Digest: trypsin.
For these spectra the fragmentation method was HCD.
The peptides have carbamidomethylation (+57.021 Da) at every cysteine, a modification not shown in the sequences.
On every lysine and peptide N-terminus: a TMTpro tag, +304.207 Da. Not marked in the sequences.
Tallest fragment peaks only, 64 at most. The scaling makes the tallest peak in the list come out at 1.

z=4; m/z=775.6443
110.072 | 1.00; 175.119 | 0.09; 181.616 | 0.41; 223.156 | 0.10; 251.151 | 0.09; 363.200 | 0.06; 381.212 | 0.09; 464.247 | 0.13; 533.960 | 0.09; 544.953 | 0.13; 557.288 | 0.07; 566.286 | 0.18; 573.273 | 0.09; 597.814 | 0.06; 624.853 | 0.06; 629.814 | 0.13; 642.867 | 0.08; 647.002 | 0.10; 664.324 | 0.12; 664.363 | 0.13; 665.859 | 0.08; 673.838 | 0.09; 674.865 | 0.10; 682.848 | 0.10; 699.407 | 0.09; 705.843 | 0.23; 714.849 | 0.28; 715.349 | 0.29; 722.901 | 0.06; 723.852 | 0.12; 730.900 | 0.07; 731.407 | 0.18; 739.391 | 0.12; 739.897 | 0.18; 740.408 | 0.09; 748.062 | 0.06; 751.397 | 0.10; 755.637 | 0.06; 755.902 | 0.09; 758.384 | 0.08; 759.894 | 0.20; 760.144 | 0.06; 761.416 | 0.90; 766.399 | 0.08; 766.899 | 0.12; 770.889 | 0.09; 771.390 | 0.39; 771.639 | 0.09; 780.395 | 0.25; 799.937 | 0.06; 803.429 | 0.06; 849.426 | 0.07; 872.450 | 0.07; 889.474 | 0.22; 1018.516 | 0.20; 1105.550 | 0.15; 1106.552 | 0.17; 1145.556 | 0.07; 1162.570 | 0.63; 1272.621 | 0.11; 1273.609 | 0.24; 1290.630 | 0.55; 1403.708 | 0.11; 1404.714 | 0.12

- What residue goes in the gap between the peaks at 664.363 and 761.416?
  The two peaks differ by 97.053; this matches proline (P), residue mass 97.053.

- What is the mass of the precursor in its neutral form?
  Using (m/z − 1.00728) × 4, the mass is 3098.548 Da.

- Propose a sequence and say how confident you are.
  LRS[Phospho]M[Oxidation]QELSTLHIQGSEQPSLTTSR
Confidence: 98%

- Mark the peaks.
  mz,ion
175.119,y_1
363.200,y_3
464.247,y_4
664.363,y_6
761.416,y_7
381.212,y_7++
889.474,y_8
1018.516,y_9
1105.550,y_10
1162.570,y_11
1290.630,y_12
1403.708,y_13
770.889,y_14++
573.273,b_6++
629.814,b_7++
723.852,b_9++
780.395,b_10++
566.286,b_11+++
872.450,y_8-NH3
1272.621,y_12-H2O
1273.609,y_12-NH3
664.324,b_8-H2O++
674.865,b_9-H3PO4++
714.849,b_9-H2O++
731.407,b_10-H3PO4++
799.937,b_11-H3PO4++
771.390,prec-NH3++++
223.156,int(LH-CO)
251.151,int(LH)
110.072,Imm-H
715.349,b_9-H2O++ 13C
771.639,prec-NH3++++ 13C
1106.552,y_10 13C
1404.714,y_13 13C

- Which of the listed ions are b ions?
  b6, b7, b9, b10 and b11.